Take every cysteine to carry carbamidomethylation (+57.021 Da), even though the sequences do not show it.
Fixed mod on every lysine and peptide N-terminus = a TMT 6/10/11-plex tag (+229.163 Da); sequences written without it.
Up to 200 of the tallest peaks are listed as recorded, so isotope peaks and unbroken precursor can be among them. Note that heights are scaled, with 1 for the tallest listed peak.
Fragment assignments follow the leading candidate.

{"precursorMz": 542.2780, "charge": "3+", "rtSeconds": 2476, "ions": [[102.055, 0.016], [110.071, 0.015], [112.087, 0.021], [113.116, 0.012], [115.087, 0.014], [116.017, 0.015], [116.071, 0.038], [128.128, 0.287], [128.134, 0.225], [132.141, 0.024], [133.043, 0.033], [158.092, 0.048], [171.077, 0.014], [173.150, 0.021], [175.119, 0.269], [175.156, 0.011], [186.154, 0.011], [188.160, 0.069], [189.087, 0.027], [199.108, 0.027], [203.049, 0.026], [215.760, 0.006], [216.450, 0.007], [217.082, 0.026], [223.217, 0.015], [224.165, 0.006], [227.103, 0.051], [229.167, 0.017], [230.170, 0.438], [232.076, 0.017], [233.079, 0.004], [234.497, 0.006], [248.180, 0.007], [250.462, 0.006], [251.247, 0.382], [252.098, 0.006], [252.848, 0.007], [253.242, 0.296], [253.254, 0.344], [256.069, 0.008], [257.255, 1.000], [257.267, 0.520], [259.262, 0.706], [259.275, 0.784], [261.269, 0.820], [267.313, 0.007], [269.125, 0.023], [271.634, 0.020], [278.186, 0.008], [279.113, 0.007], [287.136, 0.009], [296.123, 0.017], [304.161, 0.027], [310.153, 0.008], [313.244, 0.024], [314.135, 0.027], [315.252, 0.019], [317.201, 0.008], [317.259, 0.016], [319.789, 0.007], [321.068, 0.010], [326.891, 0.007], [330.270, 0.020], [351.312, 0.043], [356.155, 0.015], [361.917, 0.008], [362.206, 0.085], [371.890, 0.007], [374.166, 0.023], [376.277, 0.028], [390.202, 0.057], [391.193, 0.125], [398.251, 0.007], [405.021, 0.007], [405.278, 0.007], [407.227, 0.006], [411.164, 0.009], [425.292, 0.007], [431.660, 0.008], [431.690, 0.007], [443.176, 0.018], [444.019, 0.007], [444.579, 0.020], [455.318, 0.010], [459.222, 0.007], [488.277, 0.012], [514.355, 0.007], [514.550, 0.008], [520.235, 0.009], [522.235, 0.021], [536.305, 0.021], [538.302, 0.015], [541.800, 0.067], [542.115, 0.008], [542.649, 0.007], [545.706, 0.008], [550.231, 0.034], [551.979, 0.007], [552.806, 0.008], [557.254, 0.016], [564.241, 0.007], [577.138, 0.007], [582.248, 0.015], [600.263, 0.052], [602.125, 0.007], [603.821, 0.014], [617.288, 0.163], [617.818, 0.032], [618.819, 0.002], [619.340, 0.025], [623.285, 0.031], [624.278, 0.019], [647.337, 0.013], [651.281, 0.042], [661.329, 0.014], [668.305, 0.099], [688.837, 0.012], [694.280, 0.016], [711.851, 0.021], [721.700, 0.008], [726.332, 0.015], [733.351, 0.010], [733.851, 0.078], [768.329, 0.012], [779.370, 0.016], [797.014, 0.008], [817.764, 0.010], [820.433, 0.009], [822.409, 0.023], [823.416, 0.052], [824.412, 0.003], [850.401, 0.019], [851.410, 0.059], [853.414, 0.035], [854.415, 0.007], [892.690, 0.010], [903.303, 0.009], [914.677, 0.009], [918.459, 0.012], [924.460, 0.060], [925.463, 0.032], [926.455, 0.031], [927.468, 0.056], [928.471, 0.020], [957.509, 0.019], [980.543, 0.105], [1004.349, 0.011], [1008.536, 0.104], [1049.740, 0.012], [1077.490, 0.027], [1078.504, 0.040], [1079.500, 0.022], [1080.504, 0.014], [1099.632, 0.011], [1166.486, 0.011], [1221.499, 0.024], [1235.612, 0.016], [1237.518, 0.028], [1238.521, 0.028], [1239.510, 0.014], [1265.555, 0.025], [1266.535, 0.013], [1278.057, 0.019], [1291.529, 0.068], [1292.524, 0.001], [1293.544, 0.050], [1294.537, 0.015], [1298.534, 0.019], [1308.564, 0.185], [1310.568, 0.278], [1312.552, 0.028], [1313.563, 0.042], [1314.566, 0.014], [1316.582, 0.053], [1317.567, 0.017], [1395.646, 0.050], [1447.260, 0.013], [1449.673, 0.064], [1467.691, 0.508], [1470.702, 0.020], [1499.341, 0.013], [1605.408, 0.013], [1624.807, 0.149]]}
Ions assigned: 175.12 [y1] | 304.16 [y2] | 391.19 [y3] | 520.24 [y4] | 617.29 [y5] | 538.30 [y7²⁺] | 390.20 [b1] | 550.23 [b2] | 651.28 [b3] | 1008.54 [b4] | 617.82 [b6²⁺] | 661.33 [b7²⁺] | 158.09 [y1-NH3] | 287.14 [y2-NH3] | 374.17 [y3-NH3] | 600.26 [y5-NH3] | 362.21 [a1] | 522.24 [a2] | 623.29 [a3] | 980.54 [a4] | 102.06 [imm E] | 112.09 [imm R-NH3] | 133.04 [imm C(cam)] | 230.17 [tag ion] | 128.13 [reporter] | 128.13 [reporter]
Leading candidate: CCTKPESER
Chance of being right: 0.90
Other contenders: none found
Formula: C60[13C]8H115N17[15N]2O22S2
Calculated monoisotopic mass: 1623.8115 Da
Precursor error: +0.4 ppm
Share of listed intensity explained: 21%
Order not shown by the fragments: none

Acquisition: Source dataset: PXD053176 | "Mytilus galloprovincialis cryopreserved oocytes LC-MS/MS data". The sample was sourced from Mytilus galloprovincialis. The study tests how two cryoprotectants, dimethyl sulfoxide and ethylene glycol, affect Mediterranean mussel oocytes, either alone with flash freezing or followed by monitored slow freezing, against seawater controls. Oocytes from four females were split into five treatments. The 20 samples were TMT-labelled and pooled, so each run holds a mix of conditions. Experimental condition: material: oocytes; multiplexed conditions: seawater control, DMSO 1.5 M, ethylene glycol 1.5 M, each cryoprotectant with flash freezing or monitored slow freezing; fraction: 3. The peptides come from proteins digested with trypsin. Mass spectrometer used: LTQ Orbitrap Elite.